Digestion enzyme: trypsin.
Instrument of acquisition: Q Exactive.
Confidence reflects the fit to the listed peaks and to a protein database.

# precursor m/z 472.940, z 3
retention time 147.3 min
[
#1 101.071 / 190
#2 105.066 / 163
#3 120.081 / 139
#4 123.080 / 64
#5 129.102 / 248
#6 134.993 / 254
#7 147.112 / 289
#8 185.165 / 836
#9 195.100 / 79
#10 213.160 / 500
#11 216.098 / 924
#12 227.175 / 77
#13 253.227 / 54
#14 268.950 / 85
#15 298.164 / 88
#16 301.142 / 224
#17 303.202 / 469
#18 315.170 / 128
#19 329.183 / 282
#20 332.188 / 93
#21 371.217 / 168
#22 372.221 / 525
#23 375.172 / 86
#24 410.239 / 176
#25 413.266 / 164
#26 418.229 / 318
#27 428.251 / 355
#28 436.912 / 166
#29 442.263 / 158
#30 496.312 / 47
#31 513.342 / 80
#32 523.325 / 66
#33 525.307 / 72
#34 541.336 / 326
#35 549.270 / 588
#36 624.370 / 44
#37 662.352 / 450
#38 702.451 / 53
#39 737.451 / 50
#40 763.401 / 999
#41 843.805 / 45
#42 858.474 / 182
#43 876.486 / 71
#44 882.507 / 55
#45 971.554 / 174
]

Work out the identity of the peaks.
147.11 y1, 303.20 y3, 418.23 y4, 549.27 y5, 662.35 y6, 763.40 y7, 876.49 y8, 213.16 b2, 428.25 b4, 541.34 b5, 129.10 y1-18, 858.47 y8-18, 971.55 y9-18, 410.24 b4-18, 523.33 b5-18, 737.45 b7-18, 185.17 a2, 513.34 a5, 216.10 int. SQ, 227.18 int. LL, 329.18 int. SQL, 442.26 int. SQLL, 101.07 imm(Q)

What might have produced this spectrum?
IVSQLLTLMDGVK
ID confidence: confident, 99%

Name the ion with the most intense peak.
The ion y7 accounts for m/z 763.401: the last 7 residues (TLMDGVK), charge 1+.